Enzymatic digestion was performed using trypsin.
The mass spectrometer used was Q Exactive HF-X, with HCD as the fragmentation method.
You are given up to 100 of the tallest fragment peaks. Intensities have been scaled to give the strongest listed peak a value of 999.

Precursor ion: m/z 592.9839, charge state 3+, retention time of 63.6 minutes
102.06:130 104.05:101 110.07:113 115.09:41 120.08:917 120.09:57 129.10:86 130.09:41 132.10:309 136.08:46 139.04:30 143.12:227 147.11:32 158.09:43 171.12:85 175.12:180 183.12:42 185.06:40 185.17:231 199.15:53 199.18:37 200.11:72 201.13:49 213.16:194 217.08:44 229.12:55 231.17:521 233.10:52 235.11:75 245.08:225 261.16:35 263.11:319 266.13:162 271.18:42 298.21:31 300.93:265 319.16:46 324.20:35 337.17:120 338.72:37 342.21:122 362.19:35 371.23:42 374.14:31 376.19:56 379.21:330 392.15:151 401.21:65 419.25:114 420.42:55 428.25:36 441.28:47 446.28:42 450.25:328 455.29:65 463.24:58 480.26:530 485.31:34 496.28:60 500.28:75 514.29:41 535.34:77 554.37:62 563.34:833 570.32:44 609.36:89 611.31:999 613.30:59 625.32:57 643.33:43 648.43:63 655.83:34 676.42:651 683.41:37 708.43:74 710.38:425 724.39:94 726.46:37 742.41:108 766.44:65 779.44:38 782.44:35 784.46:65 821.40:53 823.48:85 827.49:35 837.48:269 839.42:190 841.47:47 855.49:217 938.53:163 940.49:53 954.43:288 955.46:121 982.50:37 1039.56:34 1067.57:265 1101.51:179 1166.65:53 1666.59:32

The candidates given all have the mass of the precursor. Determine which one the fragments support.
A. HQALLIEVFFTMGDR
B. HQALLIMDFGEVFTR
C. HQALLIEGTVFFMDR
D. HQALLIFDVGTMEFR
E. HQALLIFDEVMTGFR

Result: E, HQALLIFDEVMTGFR.

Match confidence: almost certain
Matched peaks: y(5) (611.31) | immonium F (120.08) | b(5) (563.34) | b(6) (676.42) | y(4) (480.26) | y(6) (710.38) | y(3) (379.21) | b(4) (450.25) | int. FD (263.11) | b(9) (1067.57) | int. DE (245.08) | y(7) (839.42) | y(1) (175.12) | y(9) (1101.51) | b(8) (938.53) | b(2) (266.13) | int. FDE (392.15) | immonium E (102.06) | b(3) (337.17) | immonium H (110.07) | immonium M (104.05) | a(5) (535.34) | int. FD-CO (235.11) | int. QA (200.11) | a(6) (648.43) | y(4)-NH3 (463.24) | int. IFD (376.19) | int. EV (229.12) | y(7)-H2O (821.40) | int. MT (233.10) | int. EV-CO (201.13) | b(3)-H2O (319.16) | int. DE-CO (217.08) | y(1)-NH3 (158.09) | b(6)^2 (338.72) | y(3)-NH3 (362.19) | int. IF (261.16) | y(11)-NH3^2 (655.83) | int. FDE-H2O (374.14) | int. ALL (298.21)
Another precursor seems to contribute: IVEIVETAVVI (2+, m/z 592.87): y(1) (132.10) | b(2) (213.16) | y(2) (231.17) | b(3) (342.21) | b(4) (455.29) | b(6) (683.41) | b(7) (784.46) | b(8) (855.49)